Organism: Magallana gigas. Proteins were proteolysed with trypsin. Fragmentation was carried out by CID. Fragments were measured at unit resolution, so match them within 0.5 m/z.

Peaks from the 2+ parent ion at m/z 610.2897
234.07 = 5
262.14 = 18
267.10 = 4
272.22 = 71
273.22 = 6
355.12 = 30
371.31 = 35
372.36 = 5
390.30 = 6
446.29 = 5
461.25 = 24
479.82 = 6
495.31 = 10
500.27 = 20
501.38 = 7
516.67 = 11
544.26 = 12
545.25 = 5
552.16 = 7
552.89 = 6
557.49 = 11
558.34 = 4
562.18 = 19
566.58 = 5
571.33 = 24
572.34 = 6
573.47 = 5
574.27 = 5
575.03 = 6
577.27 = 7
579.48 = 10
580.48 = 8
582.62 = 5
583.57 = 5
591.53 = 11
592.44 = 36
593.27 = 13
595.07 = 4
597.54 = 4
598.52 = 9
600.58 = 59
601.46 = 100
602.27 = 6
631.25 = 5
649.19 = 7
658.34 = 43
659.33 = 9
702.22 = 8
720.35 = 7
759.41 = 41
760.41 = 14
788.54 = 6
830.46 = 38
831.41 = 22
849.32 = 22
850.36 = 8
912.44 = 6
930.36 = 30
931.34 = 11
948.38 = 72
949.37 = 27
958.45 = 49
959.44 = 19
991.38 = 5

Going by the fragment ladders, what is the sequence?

The precursor at m/z 610.2897, charge 2+, has a neutral mass of 1218.565 Da.

y series, reading in from the C-terminus, initial value water plus a proton (19.018):
y2 272.22: +253.20 = a gap that may be P + R (this step gives no order)
y3 371.31: +99.09 = V
y4 500.27: +128.96 = E
y5 571.33: +71.06 = A
y6 658.34: +87.01 = S
y7 759.41: +101.07 = T
y8 830.46: +71.05 = A
y9 958.45: +127.99 = K/Q
Taking the last y ion from MH+ leaves 261.12 = a gap that may be C(+57.02) + T, or F + N, or M(+15.99) + N (this step gives no order)

Reading from the N-terminal end, the b series starts at a proton (1.007):
b2 262.14: +261.13 = a gap that may be C(+57.02) + T, or F + N, or M(+15.99) + N (this step gives no order)
b3 390.30: +128.16 = K/Q
b4 461.25: +70.95 = A
b5 562.18: +100.93 = T
b6 649.19: +87.01 = S
b7 720.35: +71.16 = A
b8 849.32: +128.97 = E
b9 948.38: +99.06 = V
Final b -> MH+ less water: 253.18 = a gap that may be P + R (this step gives no order)

So far the sequence reads <261.13>(K/Q)ATSAEV<253.20>, with masses in place of the unread parts.

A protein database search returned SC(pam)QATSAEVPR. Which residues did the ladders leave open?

261.13 = SC(pam) (calculated 261.078)
253.20 = PR (calculated 253.154)
The peptide's calculated mass is 1218.566 Da.

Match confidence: very likely, 90%
Assignments: {"a2+": 234.07, "b2+": 262.14, "y2+": 272.22, "y3+": 371.31, "y3+ 13C": 372.36, "b3+": 390.30, "b4+": 461.25, "y9++": 479.82, "y4+": 500.27, "y4+ 13C": 501.38, "b5-H2O+": 544.26, "b5+": 562.18, "y5+": 571.33, "y5+ 13C": 572.34, "prec-H2O++": 601.46, "b6-H2O+": 631.25, "b6+": 649.19, "y6+": 658.34, "y6+ 13C": 659.33, "b7-H2O+": 702.22, "b7+": 720.35, "y7+": 759.41, "y7+ 13C": 760.41, "y8+": 830.46, "y8+ 13C": 831.41, "b8+": 849.32, "b8+ 13C": 850.36, "b9-H2O+": 930.36, "b9+": 948.38, "b9+ 13C": 949.37, "y9+": 958.45, "y9+ 13C": 959.44}